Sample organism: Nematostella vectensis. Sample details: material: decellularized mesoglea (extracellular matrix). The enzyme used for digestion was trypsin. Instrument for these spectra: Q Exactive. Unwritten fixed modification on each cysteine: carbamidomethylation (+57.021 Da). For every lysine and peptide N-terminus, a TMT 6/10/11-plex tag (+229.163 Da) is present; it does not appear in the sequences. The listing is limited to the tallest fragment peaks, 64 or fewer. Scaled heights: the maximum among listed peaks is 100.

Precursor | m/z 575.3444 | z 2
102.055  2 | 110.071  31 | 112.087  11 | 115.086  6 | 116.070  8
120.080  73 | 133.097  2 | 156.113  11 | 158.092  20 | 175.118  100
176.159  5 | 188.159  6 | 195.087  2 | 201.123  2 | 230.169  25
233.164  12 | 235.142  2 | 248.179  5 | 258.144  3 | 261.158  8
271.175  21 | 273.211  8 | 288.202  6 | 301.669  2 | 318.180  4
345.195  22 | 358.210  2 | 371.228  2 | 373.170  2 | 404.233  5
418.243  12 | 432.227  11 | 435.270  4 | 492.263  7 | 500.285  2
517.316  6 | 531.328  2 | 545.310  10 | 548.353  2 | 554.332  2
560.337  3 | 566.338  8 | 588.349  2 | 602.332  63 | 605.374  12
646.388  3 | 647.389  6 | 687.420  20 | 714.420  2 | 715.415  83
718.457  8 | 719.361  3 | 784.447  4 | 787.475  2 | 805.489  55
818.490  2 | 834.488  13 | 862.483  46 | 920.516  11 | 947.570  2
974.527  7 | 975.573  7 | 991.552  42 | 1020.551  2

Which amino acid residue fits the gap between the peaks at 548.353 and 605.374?
The distance between the peaks is 57.021, which fits the residue mass of glycine (G), 57.021.

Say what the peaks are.
175.118,y1
288.202,y2
435.270,y3
548.353,y4
605.374,y5
718.457,y6
805.489,y7
345.195,b1
432.227,b2
545.310,b3
602.332,b4
715.415,b5
862.483,b6
975.573,b7
158.092,y1-NH3
271.175,y2-NH3
418.243,y3-NH3
531.328,y4-NH3
588.349,y5-NH3
787.475,y7-H2O
404.233,a2
517.316,a3
687.420,a5
834.488,a6
947.570,a7
566.338,p-H2O^2+
201.123,internal-SL
233.164,internal-LF-CO
258.144,internal-SLG
261.158,internal-LF
318.180,internal-GLF
371.228,internal-SLGL
112.087,immonium R-NH3
120.080,immonium F
230.169,tag ion

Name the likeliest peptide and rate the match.
DSLGLFLR, 99%

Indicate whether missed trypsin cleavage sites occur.
None.

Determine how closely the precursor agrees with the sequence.
Theoretical m/z = 575.3451, thus error = -1.2 ppm.

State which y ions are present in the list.
y1, y2, y3, y4, y5, y6 and y7.

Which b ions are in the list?
b1, b2, b3, b4, b5, b6 and b7.